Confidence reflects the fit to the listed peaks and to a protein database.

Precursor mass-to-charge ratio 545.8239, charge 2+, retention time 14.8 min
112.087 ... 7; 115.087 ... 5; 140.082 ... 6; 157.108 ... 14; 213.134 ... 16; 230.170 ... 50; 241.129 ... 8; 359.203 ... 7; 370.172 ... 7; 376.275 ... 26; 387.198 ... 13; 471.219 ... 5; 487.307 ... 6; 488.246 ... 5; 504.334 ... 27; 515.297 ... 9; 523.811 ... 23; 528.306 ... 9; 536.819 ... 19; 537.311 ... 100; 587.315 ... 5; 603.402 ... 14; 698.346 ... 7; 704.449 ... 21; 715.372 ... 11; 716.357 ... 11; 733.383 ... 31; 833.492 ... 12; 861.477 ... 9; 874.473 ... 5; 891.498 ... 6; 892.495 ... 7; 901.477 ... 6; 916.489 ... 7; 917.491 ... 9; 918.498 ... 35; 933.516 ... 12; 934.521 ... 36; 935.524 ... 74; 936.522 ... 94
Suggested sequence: RTETVQK[TMT6plex]
Posterior probability: 99%
PTMs: a TMT 6/10/11-plex tag on K7
Monoisotopic mass: 1089.6345 Da
Precursor error: -1.2 ppm
Backbone bonds with an ion: 5 of 6
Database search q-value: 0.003
Observed mass: 1089.633 Da
Annotation:
* 112.087 = R-NH3 immonium
* 230.170 = tag ion
* 241.129 = b2-NH3
* 359.203 = a3
* 370.172 = b3-NH3
* 376.275 = y1
* 387.198 = b3
* 471.219 = b4-NH3
* 487.307 = y2-NH3
* 488.246 = b4
* 504.334 = y2
* 536.819 = p-H2O 2+
* 537.311 = p-NH3 2+
* 587.315 = b5
* 603.402 = y3
* 698.346 = b6-NH3
* 704.449 = y4
* 715.372 = b6
* 833.492 = y5

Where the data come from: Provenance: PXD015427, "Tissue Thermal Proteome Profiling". Biological source: Rattus norvegicus. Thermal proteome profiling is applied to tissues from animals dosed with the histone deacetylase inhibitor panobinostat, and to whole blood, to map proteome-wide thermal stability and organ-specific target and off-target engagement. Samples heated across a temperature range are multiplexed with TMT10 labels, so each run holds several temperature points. Digestion: trypsin. Which instrument and fragmentation? Q Exactive and HCD.